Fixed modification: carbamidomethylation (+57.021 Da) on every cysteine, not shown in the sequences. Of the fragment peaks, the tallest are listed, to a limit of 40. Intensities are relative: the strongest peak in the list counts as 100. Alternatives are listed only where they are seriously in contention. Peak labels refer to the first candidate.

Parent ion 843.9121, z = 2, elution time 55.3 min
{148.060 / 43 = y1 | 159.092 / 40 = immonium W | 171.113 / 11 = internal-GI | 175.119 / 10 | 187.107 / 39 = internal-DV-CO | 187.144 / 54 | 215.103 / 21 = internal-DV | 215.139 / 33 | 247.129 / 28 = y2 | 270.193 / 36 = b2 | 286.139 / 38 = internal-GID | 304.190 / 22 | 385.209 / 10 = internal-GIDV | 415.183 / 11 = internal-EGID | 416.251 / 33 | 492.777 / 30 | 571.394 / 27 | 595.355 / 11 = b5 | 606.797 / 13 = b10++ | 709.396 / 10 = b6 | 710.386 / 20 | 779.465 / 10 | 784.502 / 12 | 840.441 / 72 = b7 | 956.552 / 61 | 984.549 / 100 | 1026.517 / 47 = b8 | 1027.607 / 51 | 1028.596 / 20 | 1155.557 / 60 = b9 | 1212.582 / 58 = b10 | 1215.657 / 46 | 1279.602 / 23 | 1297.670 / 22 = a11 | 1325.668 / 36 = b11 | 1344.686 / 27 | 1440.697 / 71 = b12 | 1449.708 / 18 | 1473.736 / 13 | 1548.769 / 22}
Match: RIPVENMWEGIDVE, 0.99
Elemental formula: C74H115N19O24S | Calculated mass: 1685.8083 Da | Error: +0.8 ppm | Matched intensity: 52% | Cleavages seen: 10 of 13 | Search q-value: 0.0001 | Source protein: Ssr1114 protein (ssr1114, P74580) | Residues: 73-86 | Observed mass: 1685.810 Da | Order taken from the database: R1-I2, P3-E5

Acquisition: This sample is of Synechocystis sp. PCC 6803 substr. GT-I origin. Protease used: trypsin. Instrument used: Q Exactive HF. Fragmentation used: HCD.